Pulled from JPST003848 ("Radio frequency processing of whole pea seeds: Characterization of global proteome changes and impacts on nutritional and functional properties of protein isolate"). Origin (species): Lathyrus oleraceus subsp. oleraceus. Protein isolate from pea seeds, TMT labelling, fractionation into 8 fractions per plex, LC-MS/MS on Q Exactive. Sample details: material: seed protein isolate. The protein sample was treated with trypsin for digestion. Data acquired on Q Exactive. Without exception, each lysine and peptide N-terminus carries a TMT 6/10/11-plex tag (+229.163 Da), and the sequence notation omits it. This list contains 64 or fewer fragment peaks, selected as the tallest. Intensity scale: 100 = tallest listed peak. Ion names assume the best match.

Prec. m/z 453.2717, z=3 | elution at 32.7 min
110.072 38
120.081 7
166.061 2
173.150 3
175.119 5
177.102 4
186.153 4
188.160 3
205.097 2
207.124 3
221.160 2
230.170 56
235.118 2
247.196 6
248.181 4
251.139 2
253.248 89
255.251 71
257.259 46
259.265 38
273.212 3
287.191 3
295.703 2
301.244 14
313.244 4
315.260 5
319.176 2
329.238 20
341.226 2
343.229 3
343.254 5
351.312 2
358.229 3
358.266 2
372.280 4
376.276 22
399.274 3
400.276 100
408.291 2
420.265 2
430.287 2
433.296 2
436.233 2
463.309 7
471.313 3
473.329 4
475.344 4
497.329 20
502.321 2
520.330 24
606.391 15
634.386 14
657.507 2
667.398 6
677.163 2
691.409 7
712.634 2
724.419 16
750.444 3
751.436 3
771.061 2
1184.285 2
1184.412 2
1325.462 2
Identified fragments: 376.276: y1 | 463.309: y2 | 520.330: y3 | 667.398: y4 | 724.419: y5 | 329.238: b1 | 400.276: b2 | 497.329: b3 | 634.386: b4 | 691.409: b5 | 358.266: y1-18 | 502.321: y3-18 | 301.244: a1 | 372.280: a2 | 606.391: a4 | 177.102: internal-GF-28 | 205.097: internal-GF | 207.124: internal-PH-28 | 235.118: internal-PH | 110.072: imm(H) | 120.081: imm(F) | 230.170: whole tag
Candidate peptides:
1) VAPHGFGSK | 0.99
Modifications: only the fixed ones | Chemical formula: C57[13C]8H102N14[15N]2O15 | Calculated mass: 1356.7920 Da | Mass error: +1.0 ppm | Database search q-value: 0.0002 | From protein: Phosphoacetylglucosamine mutase (KIW84_025104, A0A9D4YKY9) | Residues: 282-290 | Organism: Pisum sativum | Neutral mass: 1356.793 Da | Stretches of unproven order: none